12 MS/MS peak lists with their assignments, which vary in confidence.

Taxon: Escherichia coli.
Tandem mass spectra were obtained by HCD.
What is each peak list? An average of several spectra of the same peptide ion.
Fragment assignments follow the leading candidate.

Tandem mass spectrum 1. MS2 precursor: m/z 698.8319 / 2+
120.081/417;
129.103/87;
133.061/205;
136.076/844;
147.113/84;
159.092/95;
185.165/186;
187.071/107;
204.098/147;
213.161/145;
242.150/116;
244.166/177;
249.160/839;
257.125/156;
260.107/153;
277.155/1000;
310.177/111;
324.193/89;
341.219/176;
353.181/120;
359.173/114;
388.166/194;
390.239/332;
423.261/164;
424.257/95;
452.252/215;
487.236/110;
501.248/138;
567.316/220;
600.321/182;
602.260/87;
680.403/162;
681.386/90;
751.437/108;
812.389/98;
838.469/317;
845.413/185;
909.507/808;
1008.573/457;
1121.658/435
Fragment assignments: Imm-Y 136.076; Imm-F 120.081; y1 133.061; y2 204.098; y2-NH3 187.071; b7 812.389; b5 602.260
Candidate: MNENLPLYAFAN (probable, 90%)
Protein's organism: Escherichia coli
Order not fixed by the main ion series: M1-L5, P6-L7, Y8-F10

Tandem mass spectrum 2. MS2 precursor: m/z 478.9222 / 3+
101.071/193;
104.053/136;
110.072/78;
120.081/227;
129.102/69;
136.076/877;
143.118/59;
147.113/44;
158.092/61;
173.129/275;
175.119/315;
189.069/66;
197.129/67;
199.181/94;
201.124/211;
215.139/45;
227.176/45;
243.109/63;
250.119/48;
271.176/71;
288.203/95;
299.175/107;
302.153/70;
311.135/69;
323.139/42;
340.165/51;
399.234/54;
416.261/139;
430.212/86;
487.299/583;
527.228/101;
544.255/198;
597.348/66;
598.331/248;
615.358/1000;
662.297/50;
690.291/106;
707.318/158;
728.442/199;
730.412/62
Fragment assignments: y5 615.358; Imm-Y 136.076; y4 487.299; y1 175.119; y5-NH3 598.331; y6 728.442; b5 544.255; Imm-Q 101.071; b6 707.318; y3 416.261; Imm-M 104.053; int(GLQ) 299.175; b6-NH3 690.291; b5-NH3 527.228; y2 288.203; b4 430.212; y2-NH3 271.176; b3 302.153; b2 189.069; int(QN) 243.109; y1-NH3 158.092; y3-NH3 399.234
Candidate: MGLQNYLQAQIR (confident, 99%)
Protein's organism: Escherichia coli
Order not fixed by the main ion series: M1-G2

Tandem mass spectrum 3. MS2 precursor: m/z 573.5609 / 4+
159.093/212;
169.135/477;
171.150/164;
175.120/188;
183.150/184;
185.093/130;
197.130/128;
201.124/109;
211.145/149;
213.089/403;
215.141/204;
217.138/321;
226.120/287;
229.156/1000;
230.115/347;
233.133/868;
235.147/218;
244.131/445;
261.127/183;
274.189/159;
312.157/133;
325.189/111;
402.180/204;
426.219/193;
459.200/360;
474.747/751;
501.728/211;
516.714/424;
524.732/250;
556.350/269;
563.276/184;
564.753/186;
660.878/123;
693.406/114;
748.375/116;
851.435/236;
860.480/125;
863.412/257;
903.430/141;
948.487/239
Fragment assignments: a2 233.133; y5 556.350; Imm-W 159.093; b2 261.127; b2-CH4SO 197.130; y15++ 860.480; y11++ 660.878; y6 693.406
Candidate: M(ox)IPDVSQALAWLEKHPQALK (probable, 90%)
Protein's organism: Escherichia coli
Order not fixed by the main ion series: M1-I2, P3-V5, S6-L9, A10-K14, P16-K20

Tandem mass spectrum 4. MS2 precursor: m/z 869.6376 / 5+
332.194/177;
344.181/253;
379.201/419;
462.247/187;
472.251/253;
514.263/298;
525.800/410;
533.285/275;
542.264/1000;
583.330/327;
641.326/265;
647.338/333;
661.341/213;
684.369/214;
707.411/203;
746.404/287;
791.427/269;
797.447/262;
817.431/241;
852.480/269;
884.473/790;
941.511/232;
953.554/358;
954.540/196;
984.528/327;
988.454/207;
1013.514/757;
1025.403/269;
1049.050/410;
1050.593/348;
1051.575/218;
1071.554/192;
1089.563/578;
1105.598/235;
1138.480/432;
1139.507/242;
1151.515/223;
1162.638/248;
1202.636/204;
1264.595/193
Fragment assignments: y11 1089.563; y6 647.338; y7 746.404; b9 797.447; y8 817.431; b8 684.369; y12 1202.636; y11-H2O 1071.554; y3 332.194
Candidate: LQSGGLGAILSTWLSNQQGN(deam)QSVSGEQLESALGTNAVSDLGQK (unlikely, 30%); alternatively LQSGGLGAILSTWLSN(deam)QQGNQSVSGEQLESALGTNAVSDLGQK (unlikely, 30%); alternatively other (possible, 40%)
The site of the modification is ambiguous.

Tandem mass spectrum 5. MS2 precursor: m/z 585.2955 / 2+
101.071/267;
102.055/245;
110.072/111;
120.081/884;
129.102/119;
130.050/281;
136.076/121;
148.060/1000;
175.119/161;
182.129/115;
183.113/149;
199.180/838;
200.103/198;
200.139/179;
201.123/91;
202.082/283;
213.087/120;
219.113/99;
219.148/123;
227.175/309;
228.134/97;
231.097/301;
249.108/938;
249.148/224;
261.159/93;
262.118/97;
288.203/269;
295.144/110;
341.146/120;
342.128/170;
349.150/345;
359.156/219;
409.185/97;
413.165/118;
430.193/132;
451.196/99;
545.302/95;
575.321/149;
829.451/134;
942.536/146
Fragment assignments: y1 148.060; y2 249.108; Imm-F 120.081; a2 199.180; int(SNF) 349.150; b2 227.175; y2-H2O 231.097; int(SN) 202.082; y1-H2O 130.050; Imm-Q 101.071; Imm-E 102.055; y3-H2O 359.156; int(AQ) 200.103; int(LS-H2O) 183.113; b5 575.321; y4-H2O 430.193; int(FF) 295.144; int(FA) 219.113; int(NFF) 409.185; int(NF) 262.118; int(LS) 201.123
Candidate: LLSNFFAQTE (probable, 90%)
Protein's organism: Escherichia coli
Order not fixed by the main ion series: S3-F5, F6-Q8

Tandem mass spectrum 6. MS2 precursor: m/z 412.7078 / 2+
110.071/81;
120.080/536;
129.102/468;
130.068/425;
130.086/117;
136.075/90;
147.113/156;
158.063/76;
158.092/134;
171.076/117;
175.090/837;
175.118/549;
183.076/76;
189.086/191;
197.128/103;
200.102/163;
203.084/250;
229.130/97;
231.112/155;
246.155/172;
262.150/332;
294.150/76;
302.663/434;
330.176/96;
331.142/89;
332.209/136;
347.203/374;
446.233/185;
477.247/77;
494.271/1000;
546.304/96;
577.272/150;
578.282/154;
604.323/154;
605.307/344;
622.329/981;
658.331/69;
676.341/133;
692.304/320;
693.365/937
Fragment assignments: y4 494.271; y5 622.329; y6 693.365; a2 175.090; y1 175.118; Imm-F 120.080; y5-H2O++ 302.663; y3 347.203; y5-NH3 605.307; b2 203.084; y2 246.155; int(AQ) 200.102; y5-H2O 604.323; y1-NH3 158.092; y6-NH3 676.341; y2-NH3 229.130; y3-NH3 330.176; b3 331.142; y4-NH3 477.247
Candidate: MAQFTAR (confident, 99%)
Protein's organism: Escherichia coli
Order not fixed by the main ion series: none

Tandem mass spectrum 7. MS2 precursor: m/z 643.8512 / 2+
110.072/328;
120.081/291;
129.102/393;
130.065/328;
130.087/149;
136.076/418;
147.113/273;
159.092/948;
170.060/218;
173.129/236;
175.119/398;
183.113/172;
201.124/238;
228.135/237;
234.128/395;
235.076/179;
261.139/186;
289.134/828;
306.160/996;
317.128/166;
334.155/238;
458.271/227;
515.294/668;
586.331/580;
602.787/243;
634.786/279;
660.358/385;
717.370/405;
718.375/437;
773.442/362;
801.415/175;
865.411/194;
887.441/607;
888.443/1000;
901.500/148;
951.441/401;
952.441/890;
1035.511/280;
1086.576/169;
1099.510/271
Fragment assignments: y1-H2O 129.102; y6 660.358; y7 773.442; y1 147.113; b2 201.124; a2 173.129; b2-H2O 183.113; y10 1086.576; y1-NH3 130.087; y8 901.500
Candidate: LSANQIEGDLVK (probable, 90%)
Order not fixed by the main ion series: L1-S2, A3-N4, E7-V11

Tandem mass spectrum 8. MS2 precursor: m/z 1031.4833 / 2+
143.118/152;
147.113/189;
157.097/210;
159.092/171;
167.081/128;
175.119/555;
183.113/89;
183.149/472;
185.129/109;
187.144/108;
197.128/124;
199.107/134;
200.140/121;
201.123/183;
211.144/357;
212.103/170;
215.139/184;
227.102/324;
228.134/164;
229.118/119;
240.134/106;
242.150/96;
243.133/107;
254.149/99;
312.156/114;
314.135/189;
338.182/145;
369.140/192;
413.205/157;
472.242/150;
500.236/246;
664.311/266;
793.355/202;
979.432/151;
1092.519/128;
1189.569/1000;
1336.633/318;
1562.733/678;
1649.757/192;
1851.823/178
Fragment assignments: y8 1189.569; y11 1562.733; y1 175.119; a2 183.149; b2 211.144; int(PE) 227.102; y9 1336.633; y4 664.311; b5 500.236; y5 793.355; y12 1649.757; int(SPE) 314.135; y14 1851.823; Imm-W 159.092; b4 413.205; y6 979.432; a5 472.242; y2 338.182; int(PE-CO) 199.107; y7 1092.519
Candidate: LPSDSPEFPLWEYYYR (confident, 99%)
Protein's organism: Escherichia coli
Order not fixed by the main ion series: L1-P2, S3-D4, P6-E7

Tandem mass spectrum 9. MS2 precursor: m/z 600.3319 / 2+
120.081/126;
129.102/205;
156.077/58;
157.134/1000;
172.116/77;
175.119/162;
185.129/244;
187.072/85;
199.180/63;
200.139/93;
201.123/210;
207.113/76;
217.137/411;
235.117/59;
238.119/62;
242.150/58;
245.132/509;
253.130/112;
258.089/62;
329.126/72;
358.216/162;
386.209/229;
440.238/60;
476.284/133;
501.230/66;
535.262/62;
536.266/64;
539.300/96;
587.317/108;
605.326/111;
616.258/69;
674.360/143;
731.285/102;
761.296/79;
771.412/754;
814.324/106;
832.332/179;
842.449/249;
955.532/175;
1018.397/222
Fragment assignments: int(IA-CO) 157.134; y9 771.412; b2 245.132; a2 217.137; y10 842.449; int(IA) 185.129; y9++ 386.209; int(SL) 201.123; y11 955.532; y1 175.119; b3 358.216; y8 674.360
Candidate: MLIAPGGSLGGAR (probable, 90%)
Order not fixed by the main ion series: M1-L2, G6-A12

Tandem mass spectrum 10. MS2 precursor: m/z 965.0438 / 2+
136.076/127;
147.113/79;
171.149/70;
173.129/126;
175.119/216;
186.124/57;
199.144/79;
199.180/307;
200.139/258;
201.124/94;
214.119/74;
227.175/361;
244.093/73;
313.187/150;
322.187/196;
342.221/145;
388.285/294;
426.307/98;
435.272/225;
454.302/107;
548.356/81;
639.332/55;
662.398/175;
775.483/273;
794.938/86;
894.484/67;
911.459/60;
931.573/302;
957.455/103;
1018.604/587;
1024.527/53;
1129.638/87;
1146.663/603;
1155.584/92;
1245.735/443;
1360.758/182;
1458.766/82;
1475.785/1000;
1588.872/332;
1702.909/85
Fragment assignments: y13 1475.785; y10 1146.663; y9 1018.604; y11 1245.735; b2 227.175; y14 1588.872; a2 199.180; y8 931.573; y6 775.483; y3 435.272; y1 175.119; y2 322.187; y12 1360.758; y5 662.398; b4 454.302; a4 426.307; y10-NH3 1129.638; y14++ 794.938; y15 1702.909; y13-NH3 1458.766; y4 548.356
Candidate: LLNLN(deam)DVQSGVLNIIFR (confident, 99%)
Protein's organism: Escherichia coli
Order not fixed by the main ion series: G10-V11

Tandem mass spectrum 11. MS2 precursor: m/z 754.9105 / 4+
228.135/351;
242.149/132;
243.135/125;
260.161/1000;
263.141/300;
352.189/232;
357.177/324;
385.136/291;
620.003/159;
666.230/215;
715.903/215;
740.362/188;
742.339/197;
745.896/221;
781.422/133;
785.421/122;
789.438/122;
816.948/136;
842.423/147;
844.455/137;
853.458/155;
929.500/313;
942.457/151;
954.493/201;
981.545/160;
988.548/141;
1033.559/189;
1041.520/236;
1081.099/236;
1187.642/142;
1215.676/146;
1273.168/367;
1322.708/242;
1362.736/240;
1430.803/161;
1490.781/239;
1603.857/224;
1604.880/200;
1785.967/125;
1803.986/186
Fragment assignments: y2 260.161; b23++ 1273.168; b2 228.135; b3 357.177; int(PN(deam)GD) 385.136; b24++ 1322.708; b12 1362.736; b13 1490.781; b19++ 1081.099; b14 1603.857; b13++ 745.896; b14 M+1 1604.880; b9 1033.559; b16 1803.986; b22++ 1215.676; b15-NH3++ 844.455; y2-H2O 242.149; y2-NH3 243.135; b16-H2O 1785.967
Candidate: LNEVDLVLHSLEQITVTKQPN(deam)GDVIIQ (probable, 90%)
Protein's organism: Escherichia coli
Order not fixed by the main ion series: L1-N2, V4-H9, S10-E12, T15-V16, T17-Q19, P20-G22, I26-Q27

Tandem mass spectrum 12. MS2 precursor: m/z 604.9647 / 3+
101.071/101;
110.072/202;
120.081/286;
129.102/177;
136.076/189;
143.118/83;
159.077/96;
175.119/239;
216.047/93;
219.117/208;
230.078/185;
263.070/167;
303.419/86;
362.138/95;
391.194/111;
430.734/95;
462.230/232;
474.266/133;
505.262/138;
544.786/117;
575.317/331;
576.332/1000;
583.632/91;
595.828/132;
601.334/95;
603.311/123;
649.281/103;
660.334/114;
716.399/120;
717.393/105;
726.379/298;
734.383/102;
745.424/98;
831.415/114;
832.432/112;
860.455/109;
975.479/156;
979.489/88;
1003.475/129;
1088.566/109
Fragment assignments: y12++ 726.379; y1 175.119; Imm-Y 136.076; b2 263.070; y8 975.479; int(YLLD) 505.262; y9++ 544.786; y5 660.334; y7 860.455; y9 1088.566; Imm-Q 101.071; y10++ 601.334; b3 362.138; y7++ 430.734; precursor-CH4SO+++ 583.632
Candidate: M(ox)DVSYLLDSLNDKQR (confident, 99%)
Protein's organism: Escherichia coli
Order not fixed by the main ion series: M1-D2, S4-Y5, S9-L10, N11-Q14